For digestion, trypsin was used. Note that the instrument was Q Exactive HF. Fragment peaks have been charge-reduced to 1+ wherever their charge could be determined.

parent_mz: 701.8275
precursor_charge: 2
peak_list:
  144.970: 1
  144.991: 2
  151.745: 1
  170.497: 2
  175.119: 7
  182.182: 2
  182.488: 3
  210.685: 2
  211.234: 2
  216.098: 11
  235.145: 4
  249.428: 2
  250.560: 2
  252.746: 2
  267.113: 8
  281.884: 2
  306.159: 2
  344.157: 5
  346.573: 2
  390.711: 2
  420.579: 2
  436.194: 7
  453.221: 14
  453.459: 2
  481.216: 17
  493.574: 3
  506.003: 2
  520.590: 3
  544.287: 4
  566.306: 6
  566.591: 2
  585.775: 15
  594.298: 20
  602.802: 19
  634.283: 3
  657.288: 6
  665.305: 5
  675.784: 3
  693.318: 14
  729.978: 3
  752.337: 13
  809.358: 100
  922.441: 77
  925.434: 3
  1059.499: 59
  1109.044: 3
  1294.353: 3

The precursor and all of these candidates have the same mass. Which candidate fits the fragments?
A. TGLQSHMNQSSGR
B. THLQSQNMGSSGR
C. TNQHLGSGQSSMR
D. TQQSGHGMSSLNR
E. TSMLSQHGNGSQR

C
The b and y ion matches total 1 for A, 1 for B, 11 for C, 1 for D and 1 for E.

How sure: 99%
Annotated peaks: 175.12 y(1), 216.10 b(2), 306.16 y(2), 344.16 b(3), 453.22 a(4), 481.22 b(4), 566.31 a(5), 585.78 y(11)-17^2, 594.30 b(5), 665.31 y(6), 693.32 parent-17^2, 752.34 y(7), 809.36 y(8), 922.44 y(9), 1059.50 y(10)